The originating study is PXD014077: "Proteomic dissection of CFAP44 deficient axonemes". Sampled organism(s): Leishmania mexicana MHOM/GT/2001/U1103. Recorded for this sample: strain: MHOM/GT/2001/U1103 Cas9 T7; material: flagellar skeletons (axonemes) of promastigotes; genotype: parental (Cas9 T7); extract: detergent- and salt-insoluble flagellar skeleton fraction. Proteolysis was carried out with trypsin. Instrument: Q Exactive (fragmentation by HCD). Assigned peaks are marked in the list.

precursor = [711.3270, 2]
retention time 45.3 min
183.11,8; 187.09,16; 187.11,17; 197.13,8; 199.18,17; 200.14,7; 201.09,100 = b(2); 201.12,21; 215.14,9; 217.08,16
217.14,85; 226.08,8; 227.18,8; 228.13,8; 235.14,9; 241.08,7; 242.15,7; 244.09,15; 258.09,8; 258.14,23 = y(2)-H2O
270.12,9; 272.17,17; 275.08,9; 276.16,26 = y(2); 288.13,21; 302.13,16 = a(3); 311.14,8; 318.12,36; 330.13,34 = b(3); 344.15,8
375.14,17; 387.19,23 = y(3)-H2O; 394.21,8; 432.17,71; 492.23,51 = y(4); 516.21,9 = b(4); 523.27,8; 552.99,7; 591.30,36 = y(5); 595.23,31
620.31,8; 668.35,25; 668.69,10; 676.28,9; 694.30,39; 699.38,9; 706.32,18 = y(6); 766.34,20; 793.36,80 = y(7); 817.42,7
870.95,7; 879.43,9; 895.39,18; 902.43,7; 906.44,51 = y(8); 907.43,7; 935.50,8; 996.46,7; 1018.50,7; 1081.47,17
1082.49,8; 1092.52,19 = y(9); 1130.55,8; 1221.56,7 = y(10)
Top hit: AEEWLSDVSEEK (prob. 99%)
Formula: C61H92N14O25 | Monoisotopic mass: 1420.6358 Da | Intensity explained: 40% | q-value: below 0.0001 | Protein's organism: Leishmania mexicana | Measured neutral mass: 1420.639 Da | Residues the ladder does not order: A1-E2, S9-E10, E11-K12